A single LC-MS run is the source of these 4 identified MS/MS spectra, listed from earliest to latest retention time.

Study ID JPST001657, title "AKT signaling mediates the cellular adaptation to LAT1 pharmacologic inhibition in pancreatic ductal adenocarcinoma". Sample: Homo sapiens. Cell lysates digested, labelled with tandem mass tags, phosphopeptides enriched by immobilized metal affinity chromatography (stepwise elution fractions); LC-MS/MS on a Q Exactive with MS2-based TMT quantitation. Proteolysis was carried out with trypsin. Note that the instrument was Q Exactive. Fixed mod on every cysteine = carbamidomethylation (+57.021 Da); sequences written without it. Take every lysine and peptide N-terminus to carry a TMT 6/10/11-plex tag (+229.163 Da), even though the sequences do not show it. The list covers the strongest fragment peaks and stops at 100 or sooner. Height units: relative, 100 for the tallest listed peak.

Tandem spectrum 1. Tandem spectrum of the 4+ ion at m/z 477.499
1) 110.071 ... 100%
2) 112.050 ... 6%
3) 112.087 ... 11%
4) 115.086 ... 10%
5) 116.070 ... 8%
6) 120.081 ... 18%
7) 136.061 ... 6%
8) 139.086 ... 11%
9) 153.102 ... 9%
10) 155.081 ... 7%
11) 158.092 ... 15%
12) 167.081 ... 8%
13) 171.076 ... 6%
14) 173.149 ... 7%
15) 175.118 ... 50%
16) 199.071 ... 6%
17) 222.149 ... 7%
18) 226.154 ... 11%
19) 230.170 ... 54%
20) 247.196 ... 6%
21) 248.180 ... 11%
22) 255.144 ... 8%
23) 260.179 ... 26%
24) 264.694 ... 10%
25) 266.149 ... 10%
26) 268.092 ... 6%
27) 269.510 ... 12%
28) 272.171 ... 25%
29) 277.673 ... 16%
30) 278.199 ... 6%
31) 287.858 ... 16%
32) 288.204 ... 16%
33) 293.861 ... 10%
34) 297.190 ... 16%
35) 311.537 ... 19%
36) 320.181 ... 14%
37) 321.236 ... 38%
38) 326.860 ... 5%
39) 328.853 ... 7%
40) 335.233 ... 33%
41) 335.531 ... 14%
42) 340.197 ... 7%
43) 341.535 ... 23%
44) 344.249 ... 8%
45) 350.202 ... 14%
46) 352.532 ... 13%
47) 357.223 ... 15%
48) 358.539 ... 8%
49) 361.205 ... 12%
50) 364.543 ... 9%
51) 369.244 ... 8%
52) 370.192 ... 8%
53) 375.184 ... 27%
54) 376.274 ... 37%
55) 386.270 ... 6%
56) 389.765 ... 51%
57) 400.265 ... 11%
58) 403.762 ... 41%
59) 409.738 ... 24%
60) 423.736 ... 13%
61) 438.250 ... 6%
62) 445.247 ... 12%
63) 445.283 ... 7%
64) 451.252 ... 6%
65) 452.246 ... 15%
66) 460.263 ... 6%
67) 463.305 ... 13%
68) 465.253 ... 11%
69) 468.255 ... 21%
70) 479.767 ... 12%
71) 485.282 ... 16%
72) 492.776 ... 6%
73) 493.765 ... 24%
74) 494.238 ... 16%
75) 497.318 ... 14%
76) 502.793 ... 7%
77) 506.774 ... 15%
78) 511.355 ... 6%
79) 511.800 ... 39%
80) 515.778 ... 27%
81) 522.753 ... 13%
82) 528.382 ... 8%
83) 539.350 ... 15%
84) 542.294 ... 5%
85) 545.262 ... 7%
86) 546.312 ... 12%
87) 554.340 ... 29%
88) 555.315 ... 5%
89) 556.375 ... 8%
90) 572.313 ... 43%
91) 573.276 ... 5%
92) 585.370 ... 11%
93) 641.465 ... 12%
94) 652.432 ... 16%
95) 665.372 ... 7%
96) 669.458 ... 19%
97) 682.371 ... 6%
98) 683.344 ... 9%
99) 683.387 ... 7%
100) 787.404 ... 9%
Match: RGILHTDSQSQS(ph)LR [fairly high]
What each peak is: 110.071 = imm H | 112.087 = imm R-NH3 | 158.092 = y1-NH3 | 175.118 = y1 | 222.149 = b2^2 | 230.170 = whole tag | 269.510 = b5^3 | 288.204 = y2 | 335.233 = b4^2 | 341.535 = b7^3 | 357.223 = y3-H3PO4 | 386.270 = b1 | 403.762 = b5^2 | 445.283 = b6-H2O^2 | 485.282 = y4-H3PO4 | 502.793 = b7-H2O^2 | 511.800 = b7^2 | 528.382 = a3 | 539.350 = b3-NH3 | 546.312 = b8-H2O^2 | 555.315 = b8^2 | 556.375 = b3 | 572.313 = y5-H3PO4 | 641.465 = a4 | 652.432 = b4-NH3 | 669.458 = b4 | 787.404 = y7-H3PO4

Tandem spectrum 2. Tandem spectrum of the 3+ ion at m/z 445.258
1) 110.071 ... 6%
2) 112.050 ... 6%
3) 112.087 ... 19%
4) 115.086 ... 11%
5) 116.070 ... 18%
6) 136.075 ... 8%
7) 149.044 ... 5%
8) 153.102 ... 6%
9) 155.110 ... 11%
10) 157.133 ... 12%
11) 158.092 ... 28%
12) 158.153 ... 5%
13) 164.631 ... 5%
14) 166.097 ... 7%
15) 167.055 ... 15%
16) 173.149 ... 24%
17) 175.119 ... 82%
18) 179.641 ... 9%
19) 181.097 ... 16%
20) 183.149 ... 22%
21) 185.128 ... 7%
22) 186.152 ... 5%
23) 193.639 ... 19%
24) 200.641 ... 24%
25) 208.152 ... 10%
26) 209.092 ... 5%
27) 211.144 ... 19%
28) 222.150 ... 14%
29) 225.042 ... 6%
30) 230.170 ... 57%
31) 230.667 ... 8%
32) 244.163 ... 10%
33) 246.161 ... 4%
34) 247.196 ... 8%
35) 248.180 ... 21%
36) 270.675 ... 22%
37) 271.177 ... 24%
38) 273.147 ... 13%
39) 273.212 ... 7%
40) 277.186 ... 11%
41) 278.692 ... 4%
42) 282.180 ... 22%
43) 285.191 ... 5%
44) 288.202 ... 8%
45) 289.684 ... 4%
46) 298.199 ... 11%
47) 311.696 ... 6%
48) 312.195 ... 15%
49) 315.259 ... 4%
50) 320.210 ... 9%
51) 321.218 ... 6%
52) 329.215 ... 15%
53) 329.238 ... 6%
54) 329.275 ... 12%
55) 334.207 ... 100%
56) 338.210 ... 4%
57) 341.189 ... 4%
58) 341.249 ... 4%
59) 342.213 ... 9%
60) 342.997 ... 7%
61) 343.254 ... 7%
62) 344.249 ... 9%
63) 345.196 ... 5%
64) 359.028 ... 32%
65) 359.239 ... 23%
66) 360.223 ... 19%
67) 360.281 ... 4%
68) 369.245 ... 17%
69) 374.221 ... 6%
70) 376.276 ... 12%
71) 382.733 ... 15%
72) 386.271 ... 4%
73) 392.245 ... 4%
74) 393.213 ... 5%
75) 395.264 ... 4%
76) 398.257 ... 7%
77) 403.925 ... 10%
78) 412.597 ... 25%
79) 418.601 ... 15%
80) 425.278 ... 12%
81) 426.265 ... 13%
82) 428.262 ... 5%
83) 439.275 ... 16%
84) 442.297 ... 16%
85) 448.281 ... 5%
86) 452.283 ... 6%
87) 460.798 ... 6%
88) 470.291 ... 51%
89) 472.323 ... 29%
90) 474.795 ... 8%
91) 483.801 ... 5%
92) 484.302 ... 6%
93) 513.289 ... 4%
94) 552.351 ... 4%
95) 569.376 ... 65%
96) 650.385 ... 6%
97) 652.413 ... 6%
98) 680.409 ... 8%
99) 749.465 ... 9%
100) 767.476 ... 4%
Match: RTPT(ph)PLALR [high]
What each peak is: 112.087 = imm R-NH3 | 158.092 = y1-NH3 | 175.119 = y1 | 193.639 = b1^2 | 230.170 = whole tag | 244.163 = b2^2 | 271.177 = y2-NH3 | 282.180 = int(PLA) | 285.191 = y5^2 | 288.202 = y2 | 334.207 = b4-H3PO4^2 | 342.213 = y3-NH3 | 359.239 = y3 | 382.733 = b5-H3PO4^2 | 386.271 = b1 | 395.264 = int(PLAL) | 412.597 = p-H3PO4^3 | 439.275 = b6-H3PO4^2 | 470.291 = b2-NH3 | 472.323 = y4 | 474.795 = b7-H3PO4^2 | 552.351 = y5-NH3 | 569.376 = y5 | 652.413 = y6-H3PO4 | 749.465 = y7-H3PO4

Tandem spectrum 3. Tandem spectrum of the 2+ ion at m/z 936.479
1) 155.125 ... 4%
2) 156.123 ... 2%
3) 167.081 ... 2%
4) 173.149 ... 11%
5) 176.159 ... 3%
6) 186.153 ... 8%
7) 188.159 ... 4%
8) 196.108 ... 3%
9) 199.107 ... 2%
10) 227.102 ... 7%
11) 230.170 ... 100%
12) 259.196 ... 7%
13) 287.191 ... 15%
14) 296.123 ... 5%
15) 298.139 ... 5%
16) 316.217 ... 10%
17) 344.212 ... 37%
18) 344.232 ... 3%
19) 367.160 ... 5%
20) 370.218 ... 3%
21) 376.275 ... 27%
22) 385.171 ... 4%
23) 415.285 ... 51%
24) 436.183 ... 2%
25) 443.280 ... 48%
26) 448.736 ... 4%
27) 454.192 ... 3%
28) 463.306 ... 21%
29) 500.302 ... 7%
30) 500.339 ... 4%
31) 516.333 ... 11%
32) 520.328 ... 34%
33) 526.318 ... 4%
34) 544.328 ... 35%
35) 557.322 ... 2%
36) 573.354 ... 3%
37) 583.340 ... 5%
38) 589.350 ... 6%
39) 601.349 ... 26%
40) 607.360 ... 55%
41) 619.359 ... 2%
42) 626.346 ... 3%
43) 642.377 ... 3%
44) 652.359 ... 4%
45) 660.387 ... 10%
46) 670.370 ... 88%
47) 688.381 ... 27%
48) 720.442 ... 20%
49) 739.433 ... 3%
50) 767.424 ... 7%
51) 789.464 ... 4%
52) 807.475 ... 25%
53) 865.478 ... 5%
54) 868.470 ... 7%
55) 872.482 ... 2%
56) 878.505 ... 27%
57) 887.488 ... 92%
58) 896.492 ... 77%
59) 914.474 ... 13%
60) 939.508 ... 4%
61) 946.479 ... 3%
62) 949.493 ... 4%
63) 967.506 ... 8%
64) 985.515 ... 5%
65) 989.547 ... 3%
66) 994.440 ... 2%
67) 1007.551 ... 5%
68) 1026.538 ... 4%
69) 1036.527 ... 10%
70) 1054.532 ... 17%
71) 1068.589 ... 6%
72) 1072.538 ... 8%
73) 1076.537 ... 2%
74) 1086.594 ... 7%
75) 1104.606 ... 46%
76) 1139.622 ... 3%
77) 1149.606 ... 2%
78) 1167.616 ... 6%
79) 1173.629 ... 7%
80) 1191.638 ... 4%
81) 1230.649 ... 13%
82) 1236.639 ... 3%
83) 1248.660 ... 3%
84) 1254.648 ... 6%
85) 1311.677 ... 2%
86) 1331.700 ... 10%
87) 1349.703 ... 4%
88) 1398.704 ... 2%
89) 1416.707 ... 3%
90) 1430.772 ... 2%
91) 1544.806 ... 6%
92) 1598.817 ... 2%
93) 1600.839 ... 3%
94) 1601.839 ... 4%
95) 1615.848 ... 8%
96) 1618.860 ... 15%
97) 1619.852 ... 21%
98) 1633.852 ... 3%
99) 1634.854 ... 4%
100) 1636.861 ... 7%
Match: GGVTGS(ph)PEASISGSK [high]
What each peak is: 199.107 = int(PE-CO) | 227.102 = int(PE) | 230.170 = whole tag | 259.196 = a1 | 287.191 = b1 | 298.139 = int(PEA) | 316.217 = a2 | 344.212 = b2 | 376.275 = y1 | 385.171 = int(PEAS) | 415.285 = a3 | 443.280 = b3 | 463.306 = y2 | 516.333 = a4 | 520.328 = y3 | 526.318 = b4-H2O | 544.328 = b4 | 573.354 = a5 | 583.340 = b5-H2O | 589.350 = y4-H2O | 601.349 = b5 | 607.360 = y4 | 670.370 = b6-H3PO4 | 720.442 = y5 | 767.424 = b7-H3PO4 | 789.464 = y6-H2O | 807.475 = y6 | 878.505 = y7 | 887.488 = p-H3PO4^2 | 967.506 = b9-H3PO4 | 989.547 = y8-H2O | 994.440 = b8 | 1007.551 = y8 | 1054.532 = b10-H3PO4 | 1086.594 = y9-H2O | 1104.606 = y9 | 1167.616 = b11-H3PO4 | 1173.629 = y10-H3PO4 | 1230.649 = y11-H3PO4 | 1254.648 = b12-H3PO4 | 1311.677 = b13-H3PO4 | 1331.700 = y12-H3PO4 | 1398.704 = b14-H3PO4 | 1430.772 = y13-H3PO4

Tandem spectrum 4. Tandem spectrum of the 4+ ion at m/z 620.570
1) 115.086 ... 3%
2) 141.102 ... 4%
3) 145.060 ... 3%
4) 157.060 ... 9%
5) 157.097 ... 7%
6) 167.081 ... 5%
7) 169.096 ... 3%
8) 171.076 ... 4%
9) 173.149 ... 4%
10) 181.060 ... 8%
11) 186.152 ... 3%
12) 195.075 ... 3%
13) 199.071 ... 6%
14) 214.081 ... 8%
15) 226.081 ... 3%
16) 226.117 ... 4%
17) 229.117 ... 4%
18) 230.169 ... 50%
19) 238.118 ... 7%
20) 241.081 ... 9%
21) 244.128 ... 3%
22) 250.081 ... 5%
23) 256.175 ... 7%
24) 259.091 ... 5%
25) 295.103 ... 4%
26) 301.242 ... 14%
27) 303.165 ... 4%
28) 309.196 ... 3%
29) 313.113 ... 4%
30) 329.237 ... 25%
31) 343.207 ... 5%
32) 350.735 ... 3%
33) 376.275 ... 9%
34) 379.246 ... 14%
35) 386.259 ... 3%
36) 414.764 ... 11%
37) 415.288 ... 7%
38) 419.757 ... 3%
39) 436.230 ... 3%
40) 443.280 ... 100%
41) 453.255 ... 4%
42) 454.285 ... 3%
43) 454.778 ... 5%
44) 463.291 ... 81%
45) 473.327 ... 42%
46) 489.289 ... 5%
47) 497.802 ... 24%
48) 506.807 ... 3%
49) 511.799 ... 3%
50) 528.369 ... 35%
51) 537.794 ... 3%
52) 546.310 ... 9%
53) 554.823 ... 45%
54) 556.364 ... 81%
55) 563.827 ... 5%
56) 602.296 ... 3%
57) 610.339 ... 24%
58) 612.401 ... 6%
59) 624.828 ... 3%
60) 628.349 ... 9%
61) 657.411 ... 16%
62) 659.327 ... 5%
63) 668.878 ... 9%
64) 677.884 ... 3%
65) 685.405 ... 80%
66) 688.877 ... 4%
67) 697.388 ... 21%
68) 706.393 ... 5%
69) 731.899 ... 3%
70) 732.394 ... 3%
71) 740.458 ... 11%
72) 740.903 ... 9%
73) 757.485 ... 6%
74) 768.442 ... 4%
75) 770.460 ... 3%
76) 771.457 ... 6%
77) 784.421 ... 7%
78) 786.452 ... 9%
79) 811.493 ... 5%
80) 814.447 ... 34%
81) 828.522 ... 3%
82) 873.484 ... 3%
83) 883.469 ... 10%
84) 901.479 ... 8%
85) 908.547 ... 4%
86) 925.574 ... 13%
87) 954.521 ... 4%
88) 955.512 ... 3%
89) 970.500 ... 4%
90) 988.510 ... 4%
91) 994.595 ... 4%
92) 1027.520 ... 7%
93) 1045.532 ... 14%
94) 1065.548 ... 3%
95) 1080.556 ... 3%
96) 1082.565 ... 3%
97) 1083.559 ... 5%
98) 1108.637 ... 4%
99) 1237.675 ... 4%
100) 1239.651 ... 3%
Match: VNLEESSGVENS(ph)PAGARPK [high]
What each peak is: 141.102 = int(PA-CO) | 145.060 = int(SG) | 157.097 = int(GV) | 169.096 = int(PA) | 226.117 = int(PAG) | 229.117 = int(VE) | 230.169 = whole tag | 241.081 = int(EE-H2O) | 244.128 = int(SGV) | 259.091 = int(EE) | 301.242 = a1 | 309.196 = y7^3 | 329.237 = b1 | 350.735 = y4^2 | 376.275 = y1 | 379.246 = y5^2 | 414.764 = y6^2 | 415.288 = a2 | 443.280 = b2 | 453.255 = int(PAGAR) | 454.778 = y7-NH3^2 | 463.291 = y7^2 | 473.327 = y2 | 497.802 = y8-H3PO4^2 | 528.369 = a3 | 554.823 = y9-H3PO4^2 | 556.364 = b3 | 612.401 = y3-NH3 | 657.411 = a4 | 659.327 = y10-H2O^2 | 668.878 = y11-H3PO4^2 | 685.405 = b4 | 697.388 = y12-H3PO4^2 | 740.458 = y5-NH3 | 740.903 = y13-H3PO4^2 | 757.485 = y5 | 784.421 = y14-H3PO4^2 | 786.452 = a5 | 811.493 = y6-NH3 | 814.447 = b5 | 828.522 = y6 | 873.484 = a6 | 883.469 = b6-H2O | 901.479 = b6 | 908.547 = y7-NH3 | 925.574 = y7 | 970.500 = b7-H2O | 988.510 = b7 | 994.595 = y8-H3PO4 | 1027.520 = b8-H2O | 1045.532 = b8 | 1108.637 = y9-H3PO4 | 1237.675 = y10-H3PO4